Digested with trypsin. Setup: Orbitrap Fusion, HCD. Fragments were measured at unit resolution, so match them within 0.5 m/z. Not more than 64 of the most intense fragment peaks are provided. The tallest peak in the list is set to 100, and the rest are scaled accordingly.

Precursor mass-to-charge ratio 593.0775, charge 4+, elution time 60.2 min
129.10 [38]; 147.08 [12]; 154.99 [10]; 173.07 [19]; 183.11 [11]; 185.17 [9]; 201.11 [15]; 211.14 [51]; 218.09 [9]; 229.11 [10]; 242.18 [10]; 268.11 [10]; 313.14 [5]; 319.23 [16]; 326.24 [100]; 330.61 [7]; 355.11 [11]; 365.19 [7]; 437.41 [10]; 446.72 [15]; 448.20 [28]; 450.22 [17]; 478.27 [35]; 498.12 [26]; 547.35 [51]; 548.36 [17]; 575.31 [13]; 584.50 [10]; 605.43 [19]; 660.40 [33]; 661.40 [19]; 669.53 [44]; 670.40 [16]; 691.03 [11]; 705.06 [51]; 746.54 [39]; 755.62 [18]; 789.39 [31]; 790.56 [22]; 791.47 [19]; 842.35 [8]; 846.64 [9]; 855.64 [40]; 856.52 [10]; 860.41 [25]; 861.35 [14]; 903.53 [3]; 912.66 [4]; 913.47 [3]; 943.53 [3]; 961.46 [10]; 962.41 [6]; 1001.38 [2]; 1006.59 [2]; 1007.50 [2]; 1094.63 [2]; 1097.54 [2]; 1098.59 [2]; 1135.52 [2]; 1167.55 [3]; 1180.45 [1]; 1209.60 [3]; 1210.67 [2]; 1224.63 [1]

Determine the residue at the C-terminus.
Lysine, written K.

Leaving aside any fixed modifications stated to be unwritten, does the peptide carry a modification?
Negative.

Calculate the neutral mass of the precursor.
Mass (neutral) 2368.281 Da, computed as (m/z − 1.00728) × 4.

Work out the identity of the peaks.
147.08 y1 +K, 218.09 y2 +A, 319.23 y3 +T, 448.20 y4 +E, 547.35 y5 +V, 660.40 y6 +I, 330.61 y6 2+, 789.39 y7 +E, 860.41 y8 +A, 961.46 y9 +T, 242.18 b2 +LK, 313.14 b3 +A, 575.31 b5 +FD, 1094.63 b9, 1209.60 b10 +D, 605.43 b10 2+, 669.53 b11 2+ +Q, 446.72 b11 3+, 705.06 b12 2+ +A, 755.62 b13 2+ +T, 855.64 b15 2+ +AE, 129.10 y1-H2O, 201.11 y2-NH3, 842.35 y8-H2O, 943.53 y9-H2O, 746.54 b13-H2O 2+, 846.64 b15-H2O 2+, 548.36 y5 iso1, 861.35 y8 iso1, 962.41 y9 iso1, 1210.67 b10 iso1

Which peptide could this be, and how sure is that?
LKAFDHRLIDQATAEIVETAK 99%

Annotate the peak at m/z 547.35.
The identity of the m/z 547.35 peak is y5: the last 5 residues (VETAK), charge 1+.

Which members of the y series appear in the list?
y1, y2, y3, y4, y5, y6, y7, y8 and y9.

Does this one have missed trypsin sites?
missed=2; after K2 and R7.

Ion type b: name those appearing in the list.
b2, b3, b5, b9, b10, b11, b12, b13 and b15.